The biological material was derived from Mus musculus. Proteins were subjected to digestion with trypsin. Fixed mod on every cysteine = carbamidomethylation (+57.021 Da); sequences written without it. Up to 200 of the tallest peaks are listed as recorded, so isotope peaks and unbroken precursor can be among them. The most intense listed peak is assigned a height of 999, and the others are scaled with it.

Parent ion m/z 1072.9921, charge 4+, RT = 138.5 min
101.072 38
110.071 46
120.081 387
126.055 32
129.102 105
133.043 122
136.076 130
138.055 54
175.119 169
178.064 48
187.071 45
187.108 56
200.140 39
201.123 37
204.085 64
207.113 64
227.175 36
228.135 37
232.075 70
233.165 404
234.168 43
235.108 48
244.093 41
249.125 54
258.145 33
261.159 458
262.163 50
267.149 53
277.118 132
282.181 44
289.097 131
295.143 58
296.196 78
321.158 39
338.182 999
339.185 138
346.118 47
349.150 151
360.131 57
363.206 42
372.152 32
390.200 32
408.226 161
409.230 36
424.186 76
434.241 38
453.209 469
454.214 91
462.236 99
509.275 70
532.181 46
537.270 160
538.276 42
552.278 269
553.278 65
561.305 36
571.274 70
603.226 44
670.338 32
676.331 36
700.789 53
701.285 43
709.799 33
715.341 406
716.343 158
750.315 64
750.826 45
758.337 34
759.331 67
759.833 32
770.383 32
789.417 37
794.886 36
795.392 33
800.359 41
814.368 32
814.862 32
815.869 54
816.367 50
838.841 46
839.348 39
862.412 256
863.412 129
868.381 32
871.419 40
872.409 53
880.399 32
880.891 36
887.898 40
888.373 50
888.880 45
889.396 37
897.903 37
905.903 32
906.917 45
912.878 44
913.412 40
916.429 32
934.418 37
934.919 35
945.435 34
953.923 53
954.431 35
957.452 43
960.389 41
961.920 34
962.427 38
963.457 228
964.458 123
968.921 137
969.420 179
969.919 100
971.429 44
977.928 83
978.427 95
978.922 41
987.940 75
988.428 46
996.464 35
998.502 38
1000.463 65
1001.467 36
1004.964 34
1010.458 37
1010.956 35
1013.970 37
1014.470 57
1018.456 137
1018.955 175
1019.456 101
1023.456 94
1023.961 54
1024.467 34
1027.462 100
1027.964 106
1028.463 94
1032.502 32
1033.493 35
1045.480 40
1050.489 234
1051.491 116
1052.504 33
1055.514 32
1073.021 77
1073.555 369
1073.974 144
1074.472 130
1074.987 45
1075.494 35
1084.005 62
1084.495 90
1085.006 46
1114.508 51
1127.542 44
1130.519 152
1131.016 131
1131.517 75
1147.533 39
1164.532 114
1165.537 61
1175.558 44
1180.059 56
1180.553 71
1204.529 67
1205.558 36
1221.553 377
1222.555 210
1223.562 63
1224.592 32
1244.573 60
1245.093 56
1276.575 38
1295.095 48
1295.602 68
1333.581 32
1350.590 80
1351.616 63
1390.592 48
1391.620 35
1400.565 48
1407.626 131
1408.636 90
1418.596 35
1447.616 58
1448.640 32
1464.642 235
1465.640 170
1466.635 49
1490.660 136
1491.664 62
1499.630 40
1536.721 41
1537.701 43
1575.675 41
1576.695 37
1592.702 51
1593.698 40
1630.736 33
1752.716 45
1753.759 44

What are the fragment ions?
Imm-Q: 101.072
Imm-H: 110.071
Imm-F: 120.081
Imm-C(cam): 133.043
Imm-Y: 136.076
y1: 175.119
internal GE: 187.071
internal SV: 187.108
internal SL: 201.123
internal LL: 227.175
internal AC: 232.075
a2: 233.165
a2 M+1: 234.168
internal EN: 244.093
internal TF: 249.125
internal SVA: 258.145
b2: 261.159
b2 M+1: 262.163
internal FF-CO: 267.149
internal FE: 277.118
internal CQ: 289.097
internal FF: 295.143
y2-NH3: 321.158
y2: 338.182
y2 M+1: 339.185
internal CQG: 346.118
internal ACQ: 360.131
internal QGGE: 372.152
b3: 408.226
b3 M+1: 409.230
internal FFE: 424.186
y3: 453.209
y3 M+1: 454.214
a4: 509.275
b4: 537.270
b4 M+1: 538.276
y4: 552.278
y4 M+1: 553.278
y5: 715.341
y5 M+1: 716.343
y6: 862.412
y6 M+1: 863.412
b14++: 905.903
b15++: 934.418
b15++ M+1: 934.919
y17++: 961.920
y17++ M+1: 962.427
y7: 963.457
y7 M+1: 964.458
b16-H2O++: 968.921
b16-NH3++: 969.420
b16-NH3++ M+1: 969.919
b16++: 977.928
b16++ M+1: 978.427
b16++ M+2: 978.922
b17-H2O++: 1018.456
b17-H2O++ M+1: 1018.955
b17-H2O++ M+2: 1019.456
b17++: 1027.462
b17++ M+1: 1027.964
b17++ M+2: 1028.463
y8: 1050.489
y8 M+1: 1051.491
b18++: 1084.005
y9: 1164.532
y9 M+1: 1165.537
b20-NH3++: 1175.558
y10-NH3: 1204.529
y10: 1221.553
y10 M+1: 1222.555
y10 M+2: 1223.562
b21-H2O++: 1224.592
b10-H2O: 1276.575
y11-NH3: 1333.581
y11: 1350.590
y12-NH3: 1390.592
y12: 1407.626
y12 M+1: 1408.636
y13-NH3: 1447.616
y13: 1464.642
y13 M+1: 1465.640
y13 M+2: 1466.635
b12: 1536.721
y14-NH3: 1575.675
y14: 1592.702
y14 M+1: 1593.698
y15: 1752.716

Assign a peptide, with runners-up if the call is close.
IFFEPSLYHCLENCGSVLLSVACQGGEGNSTFYVDYR
How sure: 99%

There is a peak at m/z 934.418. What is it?
m/z 934.418, ion b15++, the first 15 residues (IFFEPSLYHCLENCG), charge 2+.

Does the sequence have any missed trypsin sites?
None present.

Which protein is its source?
Sodium/calcium exchanger 2 (Slc8a2, Q8K596), residues 396 to 432; it is shared, with other genes numbering 1.